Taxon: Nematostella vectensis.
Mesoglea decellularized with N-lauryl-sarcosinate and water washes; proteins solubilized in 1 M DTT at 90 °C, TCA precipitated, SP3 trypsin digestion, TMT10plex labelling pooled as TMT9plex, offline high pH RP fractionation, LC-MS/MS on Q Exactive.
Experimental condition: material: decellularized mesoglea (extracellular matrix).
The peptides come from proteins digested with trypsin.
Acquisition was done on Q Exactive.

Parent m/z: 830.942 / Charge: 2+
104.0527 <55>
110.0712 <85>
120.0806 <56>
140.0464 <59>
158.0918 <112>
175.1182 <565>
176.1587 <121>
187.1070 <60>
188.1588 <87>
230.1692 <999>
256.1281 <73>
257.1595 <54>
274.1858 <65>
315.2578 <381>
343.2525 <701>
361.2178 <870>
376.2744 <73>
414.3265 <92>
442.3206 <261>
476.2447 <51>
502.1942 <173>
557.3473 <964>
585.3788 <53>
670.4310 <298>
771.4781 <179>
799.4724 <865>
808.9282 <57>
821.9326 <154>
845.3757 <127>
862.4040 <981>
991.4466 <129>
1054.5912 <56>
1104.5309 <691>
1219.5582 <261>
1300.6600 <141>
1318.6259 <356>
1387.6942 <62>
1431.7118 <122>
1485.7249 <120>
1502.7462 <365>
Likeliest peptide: [+229.1629]-LVDLEPGTMDSVR 0.99
Theoretical neutral mass: 1659.8705 Da
Explained intensity: 89%
Bond coverage: 10 of 12
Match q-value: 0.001
Precursor neutral mass: 1659.869 Da
Cleavage: one end was not made by the enzyme
Residues whose order the peaks leave open: P6-T8
Fragment ions:
| m/z | ion |
|---|---|
| 104.0527 | imm. M |
| 158.0918 | y1-NH3 |
| 175.1182 | y1 |
| 187.1070 | internal SV |
| 230.1692 | cleaved tag |
| 256.1281 | internal PGT |
| 257.1595 | y2-NH3 |
| 274.1858 | y2 |
| 315.2578 | a1 |
| 343.2525 | b1 |
| 361.2178 | y3 |
| 414.3265 | a2 |
| 442.3206 | b2 |
| 476.2447 | y4 |
| 502.1942 | internal PGTMD |
| 557.3473 | b3 |
| 670.4310 | b4 |
| 771.4781 | a5 |
| 799.4724 | b5 |
| 821.9326 | prec-H2O 2+ |
| 845.3757 | y8-NH3 |
| 862.4040 | y8 |
| 991.4466 | y9 |
| 1054.5912 | b8 |
| 1104.5309 | y10 |
| 1219.5582 | y11 |
| 1300.6600 | b10 |
| 1318.6259 | y12 |
| 1387.6942 | b11 |